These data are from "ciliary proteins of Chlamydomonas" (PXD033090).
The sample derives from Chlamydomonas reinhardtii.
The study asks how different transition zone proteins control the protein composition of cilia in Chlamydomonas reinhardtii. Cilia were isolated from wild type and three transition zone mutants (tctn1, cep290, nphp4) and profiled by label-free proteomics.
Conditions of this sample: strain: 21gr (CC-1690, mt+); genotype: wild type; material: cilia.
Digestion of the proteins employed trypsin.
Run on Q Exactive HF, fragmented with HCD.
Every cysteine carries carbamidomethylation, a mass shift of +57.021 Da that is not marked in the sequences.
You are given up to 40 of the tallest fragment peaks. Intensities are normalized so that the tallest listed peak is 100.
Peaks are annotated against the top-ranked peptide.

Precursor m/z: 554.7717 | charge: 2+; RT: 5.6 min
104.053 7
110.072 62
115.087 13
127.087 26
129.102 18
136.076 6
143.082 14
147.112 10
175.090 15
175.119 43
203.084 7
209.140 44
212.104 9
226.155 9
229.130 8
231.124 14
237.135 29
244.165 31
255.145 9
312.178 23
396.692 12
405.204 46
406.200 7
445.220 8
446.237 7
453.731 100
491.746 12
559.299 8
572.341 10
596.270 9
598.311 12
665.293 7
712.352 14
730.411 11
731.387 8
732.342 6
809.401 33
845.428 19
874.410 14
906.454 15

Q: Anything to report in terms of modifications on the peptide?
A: No reportable modification.

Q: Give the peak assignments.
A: 453.731 y8++ | 110.072 immonium H | 405.204 y7++ | 175.119 y1 | 809.401 y7 | 312.178 y2 | 175.090 a2 | 906.454 y8 | 712.352 y6 | 598.311 y5 | 396.692 y7-NH3++ | 212.104 PN internal | 445.220 y8-NH3++ | 203.084 b2 | 104.053 immonium M

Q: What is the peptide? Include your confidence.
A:
1) AMPPNTANHR (firm)

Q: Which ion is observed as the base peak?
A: m/z 453.731 is y8++: the last 8 residues (PPNTANHR), charge 2+.

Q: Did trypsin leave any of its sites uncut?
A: It has none.

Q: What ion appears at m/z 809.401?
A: The peak at m/z 809.401 is assigned to y7, which represents the last 7 residues (PNTANHR), charge 1+.